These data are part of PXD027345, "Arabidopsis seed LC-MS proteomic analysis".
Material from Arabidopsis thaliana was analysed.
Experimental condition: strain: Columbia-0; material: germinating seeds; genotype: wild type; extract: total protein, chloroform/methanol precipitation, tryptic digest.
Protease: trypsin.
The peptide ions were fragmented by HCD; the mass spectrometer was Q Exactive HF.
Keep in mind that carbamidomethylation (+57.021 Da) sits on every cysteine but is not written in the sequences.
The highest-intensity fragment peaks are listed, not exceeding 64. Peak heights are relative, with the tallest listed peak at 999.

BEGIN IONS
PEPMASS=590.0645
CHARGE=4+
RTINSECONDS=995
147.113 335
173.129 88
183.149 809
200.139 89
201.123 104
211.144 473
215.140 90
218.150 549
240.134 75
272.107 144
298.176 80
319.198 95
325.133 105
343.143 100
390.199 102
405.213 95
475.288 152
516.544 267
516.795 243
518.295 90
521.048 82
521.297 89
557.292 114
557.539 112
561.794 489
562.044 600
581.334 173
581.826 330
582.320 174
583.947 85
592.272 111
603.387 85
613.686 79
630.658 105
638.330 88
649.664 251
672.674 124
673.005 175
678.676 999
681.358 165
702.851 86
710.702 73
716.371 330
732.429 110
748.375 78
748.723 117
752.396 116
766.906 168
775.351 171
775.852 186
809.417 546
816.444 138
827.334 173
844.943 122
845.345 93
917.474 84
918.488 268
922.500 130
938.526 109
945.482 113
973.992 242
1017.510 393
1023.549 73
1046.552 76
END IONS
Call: LPLSGGGSGVKETQQGEEKGVTAK, probability 0.99
Modified residues: none; Chemical formula: C99H169N29O37; Monoisotopic mass: 2356.2234 Da; Error: +2.3 ppm; Bond coverage: 19 of 23; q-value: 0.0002; Residues the ladder does not order: T13-Q14, G16-E17, G20-V21
Peak assignments: 147.113 is y1; 218.150 is y2; 319.198 is y3; 475.288 is y5; 603.387 is y6; 732.429 is y7; 918.488 is y9; 1046.552 is y10; 638.330 is y12(2+); 702.851 is y13(2+); 766.906 is y14(2+); 816.444 is y15(2+); 844.943 is y16(2+); 945.482 is y19(2+); 630.658 is y19(3+); 973.992 is y20(2+); 649.664 is y20(3+); 1017.510 is y21(2+); 678.676 is y21(3+); 716.371 is y22(3+); 748.723 is y23(3+); 561.794 is y23(4+); 211.144 is b2; 582.320 is b7; 200.139 is y2-18; 201.123 is y2-17; 183.149 is a2; 298.176 is int(PLS); 562.044 is y23(4+)+i